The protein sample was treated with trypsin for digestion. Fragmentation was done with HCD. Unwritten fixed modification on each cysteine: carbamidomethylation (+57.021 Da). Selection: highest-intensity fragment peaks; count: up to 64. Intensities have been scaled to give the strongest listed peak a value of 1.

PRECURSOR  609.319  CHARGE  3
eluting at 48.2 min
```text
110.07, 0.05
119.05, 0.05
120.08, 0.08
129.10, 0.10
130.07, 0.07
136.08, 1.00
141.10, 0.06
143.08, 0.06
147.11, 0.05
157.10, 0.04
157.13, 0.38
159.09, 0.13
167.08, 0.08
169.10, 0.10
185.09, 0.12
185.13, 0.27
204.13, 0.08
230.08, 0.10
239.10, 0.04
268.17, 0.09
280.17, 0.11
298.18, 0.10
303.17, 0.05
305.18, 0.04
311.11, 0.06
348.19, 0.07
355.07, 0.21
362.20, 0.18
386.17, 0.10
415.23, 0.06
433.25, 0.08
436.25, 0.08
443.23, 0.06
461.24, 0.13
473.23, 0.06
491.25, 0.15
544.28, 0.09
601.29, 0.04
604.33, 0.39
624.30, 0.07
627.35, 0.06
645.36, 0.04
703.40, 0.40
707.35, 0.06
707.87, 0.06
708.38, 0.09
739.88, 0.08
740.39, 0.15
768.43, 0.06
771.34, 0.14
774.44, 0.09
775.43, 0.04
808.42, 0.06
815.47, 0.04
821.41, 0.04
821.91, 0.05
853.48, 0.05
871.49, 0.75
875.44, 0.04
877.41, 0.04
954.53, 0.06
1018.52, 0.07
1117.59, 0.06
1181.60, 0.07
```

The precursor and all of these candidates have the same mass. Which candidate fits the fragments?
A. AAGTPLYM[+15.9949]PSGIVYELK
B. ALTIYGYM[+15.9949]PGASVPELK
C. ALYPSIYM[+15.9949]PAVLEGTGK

C
Looking at matched b and y ions, we get 2 for A, 3 for B and 18 for C.

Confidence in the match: 99%
Fragment annotation:
| m/z | ion |
|---|---|
| 136.08 | Y immonium |
| 871.49 | y9 |
| 703.40 | y7 |
| 604.33 | y6 |
| 157.13 | a2 |
| 185.13 | b2 |
| 362.20 | y4 |
| 491.25 | y5 |
| 740.39 | y14++ isotope |
| 461.24 | int. LYPS |
| 185.09 | int. PS |
| 280.17 | int. PSI-H2O |
| 298.18 | int. PSI |
| 169.10 | int. PA |
| 129.10 | y1-H2O |
| 774.44 | y8 |
| 268.17 | int. PAV |
| 739.88 | y14++ |
| 436.25 | y9++ |
| 204.13 | y2 |
| 167.08 | int. PS-H2O |
| 1181.60 | y11 |
| 1018.52 | y10 |
| 348.19 | b3 |
| 627.35 | b6-H2O |
| 311.11 | int. YM[+15.9949] |
| 954.53 | y10-CH4SO |
| 141.10 | int. PA-CO |
| 473.23 | y5-H2O |
| 808.42 | b7 |
| 1117.59 | y11-CH4SO |
| 147.11 | y1 |
| 821.91 | y15++ isotope |
| 853.48 | y9-H2O |
| 305.18 | y3 |
| 157.10 | int. PS-CO |
| 645.36 | b6 |
| 821.41 | y15++ |